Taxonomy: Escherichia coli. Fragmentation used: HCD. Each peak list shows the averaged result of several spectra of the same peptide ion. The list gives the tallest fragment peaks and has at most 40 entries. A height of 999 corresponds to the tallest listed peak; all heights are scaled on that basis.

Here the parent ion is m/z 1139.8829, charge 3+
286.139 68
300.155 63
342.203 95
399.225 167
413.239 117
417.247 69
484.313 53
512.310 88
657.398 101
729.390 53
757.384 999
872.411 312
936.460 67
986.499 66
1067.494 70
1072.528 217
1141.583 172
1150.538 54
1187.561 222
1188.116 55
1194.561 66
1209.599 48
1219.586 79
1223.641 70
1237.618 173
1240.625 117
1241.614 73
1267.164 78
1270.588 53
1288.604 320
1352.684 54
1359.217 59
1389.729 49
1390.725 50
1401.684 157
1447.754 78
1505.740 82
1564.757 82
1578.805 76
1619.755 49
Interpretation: ILDAVPAGHDFTPLMTC[+71.0371]YLTDSLDPNELER (99%)
Molecular formula: C150H233N37O50S2
Intensity explained: 69%
Bonds covered: 14 of 29
From protein: Dihydroorotase (pyrC, P05020)
Taxon: Escherichia coli
Fragment ions:
internal DAV	286.139
internal LDA	300.155
b3+	342.203
internal LDAV	399.225
b4+	413.239
y3+	417.247
a5+	484.313
b5+	512.310
y6+	757.384
y7+	872.411
y9+	1072.528
y10+	1187.561
b12+	1237.618
y11-H2O+	1270.588
y11+	1288.604
y12+	1401.684
b14+	1447.754
y13+	1564.757
b15+	1578.805